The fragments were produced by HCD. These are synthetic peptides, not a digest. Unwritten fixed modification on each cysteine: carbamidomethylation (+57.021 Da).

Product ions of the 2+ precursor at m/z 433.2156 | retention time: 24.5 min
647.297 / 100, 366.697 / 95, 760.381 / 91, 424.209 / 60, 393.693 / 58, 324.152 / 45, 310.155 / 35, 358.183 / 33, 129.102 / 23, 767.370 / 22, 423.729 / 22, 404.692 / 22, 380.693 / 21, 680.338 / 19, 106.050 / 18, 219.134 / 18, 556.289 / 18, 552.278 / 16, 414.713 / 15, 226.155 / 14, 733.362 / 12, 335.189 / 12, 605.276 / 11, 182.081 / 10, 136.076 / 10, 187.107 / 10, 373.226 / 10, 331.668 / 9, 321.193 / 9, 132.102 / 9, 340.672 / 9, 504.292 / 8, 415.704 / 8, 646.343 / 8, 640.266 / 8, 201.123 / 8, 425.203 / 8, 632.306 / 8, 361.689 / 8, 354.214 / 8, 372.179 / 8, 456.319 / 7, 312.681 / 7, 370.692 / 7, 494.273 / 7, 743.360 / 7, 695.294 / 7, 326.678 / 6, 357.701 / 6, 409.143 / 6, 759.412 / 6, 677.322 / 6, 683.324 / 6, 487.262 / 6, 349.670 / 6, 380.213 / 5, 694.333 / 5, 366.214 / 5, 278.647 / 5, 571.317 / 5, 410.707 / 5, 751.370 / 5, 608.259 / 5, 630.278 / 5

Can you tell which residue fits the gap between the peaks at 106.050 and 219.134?
The residue matching the gap of 113.084 is leucine or isoleucine (L/I), residue mass 113.084.

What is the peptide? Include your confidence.
KPFNCLS
Conf.: very high, 98%

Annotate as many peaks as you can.
647.297: b5; 760.381: b6; 424.209: precursor-H2O^2; 324.152: b5^2; 380.693: b6^2; 106.050: y1; 219.134: y2; 226.155: b2; 373.226: b3; 201.123: y2-H2O; 372.179: b6-NH3^2; 743.360: b6-NH3; 487.262: b4; 630.278: b5-NH3

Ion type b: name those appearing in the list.
b2, b3, b4, b5 and b6.

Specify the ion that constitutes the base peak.
m/z 647.297 is assigned as b5, that is, the first 5 residues (KPFNC), charge 1+.

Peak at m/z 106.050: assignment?
The annotation at m/z 106.050 is y1, which stands for the last residue (S), charge 1+.